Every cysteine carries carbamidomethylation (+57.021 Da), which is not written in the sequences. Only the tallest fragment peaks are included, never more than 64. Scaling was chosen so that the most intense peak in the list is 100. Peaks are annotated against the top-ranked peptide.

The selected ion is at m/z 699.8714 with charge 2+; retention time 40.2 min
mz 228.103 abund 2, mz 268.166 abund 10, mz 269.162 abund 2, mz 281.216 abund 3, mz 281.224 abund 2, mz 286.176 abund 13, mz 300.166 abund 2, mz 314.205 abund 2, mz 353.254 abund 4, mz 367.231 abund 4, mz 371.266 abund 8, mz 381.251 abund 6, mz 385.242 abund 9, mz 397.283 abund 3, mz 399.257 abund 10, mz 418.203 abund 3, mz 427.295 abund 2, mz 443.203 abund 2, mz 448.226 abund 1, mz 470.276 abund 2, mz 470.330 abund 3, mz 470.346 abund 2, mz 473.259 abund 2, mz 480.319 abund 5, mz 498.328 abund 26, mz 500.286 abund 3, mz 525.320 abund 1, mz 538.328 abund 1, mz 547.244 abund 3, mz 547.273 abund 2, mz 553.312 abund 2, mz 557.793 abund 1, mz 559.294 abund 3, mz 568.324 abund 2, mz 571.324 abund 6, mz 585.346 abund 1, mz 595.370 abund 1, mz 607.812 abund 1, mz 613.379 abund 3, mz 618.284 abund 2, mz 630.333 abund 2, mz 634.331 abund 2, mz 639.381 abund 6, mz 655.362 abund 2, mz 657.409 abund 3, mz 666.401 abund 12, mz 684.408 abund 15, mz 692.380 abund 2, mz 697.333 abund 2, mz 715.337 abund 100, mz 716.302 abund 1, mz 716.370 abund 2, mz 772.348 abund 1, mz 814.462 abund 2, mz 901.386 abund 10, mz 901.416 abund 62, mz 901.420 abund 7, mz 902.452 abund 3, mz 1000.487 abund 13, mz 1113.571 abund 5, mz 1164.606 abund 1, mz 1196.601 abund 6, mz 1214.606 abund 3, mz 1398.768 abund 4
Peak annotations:
418.203,y3 +QDR
547.244,y4 +E
618.284,y5 +A
715.337,y6 +P
901.416,y7 +W
1000.487,y8 +V
1113.571,y9 +L
1214.606,y10 +T
607.812,y10^2+
286.176,b3 +LAT
399.257,b4 +L
498.328,b5 +V
684.408,b6 +W
697.333,y6-H2O
1196.601,y10-H2O
634.331,y11-H2O^2+
268.166,b3-H2O
381.251,b4-H2O
480.319,b5-H2O
666.401,b6-H2O
371.266,a4
470.330,a5
314.205,int. TLV
385.242,int. ATLV
500.286,int. TLVW
Proposed peptides:
1. LATLVWPAEQDR | 99%
Mods: none; Formula: C63H99N17O19; Monoisotopic mass: 1397.7303 Da; Error: -1.5 ppm; Matched intensity: 75%; Protein's organism: Caulobacter vibrioides; Observed mass: 1397.728 Da; Stretches of unproven order: L1-A2, Q10-R12

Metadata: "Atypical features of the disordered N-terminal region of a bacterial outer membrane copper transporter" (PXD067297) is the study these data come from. Source organism: Caulobacter vibrioides NA1000. The sample: strain: NA1000; medium: PYE. Peptides were produced with trypsin as the protease. For these measurements the instrument was timsTOF Pro.